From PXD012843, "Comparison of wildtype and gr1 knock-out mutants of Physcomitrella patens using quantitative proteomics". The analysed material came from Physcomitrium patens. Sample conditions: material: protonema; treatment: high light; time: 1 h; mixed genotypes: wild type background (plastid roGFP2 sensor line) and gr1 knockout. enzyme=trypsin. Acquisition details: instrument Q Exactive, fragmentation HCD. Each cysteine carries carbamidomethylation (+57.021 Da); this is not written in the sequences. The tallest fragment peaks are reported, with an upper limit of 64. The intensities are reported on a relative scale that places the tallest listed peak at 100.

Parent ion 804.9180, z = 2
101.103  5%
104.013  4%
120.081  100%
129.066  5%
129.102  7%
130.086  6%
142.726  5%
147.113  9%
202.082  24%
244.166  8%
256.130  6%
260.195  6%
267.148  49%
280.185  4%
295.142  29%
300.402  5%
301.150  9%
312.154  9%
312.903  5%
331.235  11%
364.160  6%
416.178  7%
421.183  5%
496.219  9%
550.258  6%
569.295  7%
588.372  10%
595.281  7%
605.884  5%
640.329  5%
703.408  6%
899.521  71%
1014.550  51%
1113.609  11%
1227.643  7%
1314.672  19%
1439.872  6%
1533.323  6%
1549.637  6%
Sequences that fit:
* FFSNVDPVDSGIALK 99%
Modifications: none; Calculated monoisotopic mass: 1607.8195 Da; Intensity explained: 85%; Bond coverage: 10 of 14; Protein match: Glucose-6-phosphate isomerase (LOC112293715, A0A7I4B9Z0); Location: 280-294; Neutral mass: 1607.821 Da; Order taken from the database: P7-V8, S10-I12
Assigned peaks:
101.103  5% <?>
104.013  4% <?>
120.081  100% <F immonium>
129.066  5% <?>
129.102  7% <y1-H2O>
130.086  6% <y1-NH3>
142.726  5% <?>
147.113  9% <y1>
202.082  24% <SN internal>
244.166  8% <?>
256.130  6% <?>
260.195  6% <y2>
267.148  49% <a2>
280.185  4% <?>
295.142  29% <b2>
300.402  5% <?>
301.150  9% <SNV internal>
312.154  9% <VDP internal>
312.903  5% <?>
331.235  11% <y3>
364.160  6% <b3-H2O>
416.178  7% <SNVD internal>
421.183  5% <?>
496.219  9% <b4>
550.258  6% <?>
569.295  7% <PVDSGI internal>
588.372  10% <y6>
595.281  7% <b5>
605.884  5% <?>
640.329  5% <?>
703.408  6% <y7>
899.521  71% <y9>
1014.550  51% <y10>
1113.609  11% <y11>
1227.643  7% <y12>
1314.672  19% <y13>
1439.872  6% <?>
1533.323  6% <?>
1549.637  6% <?>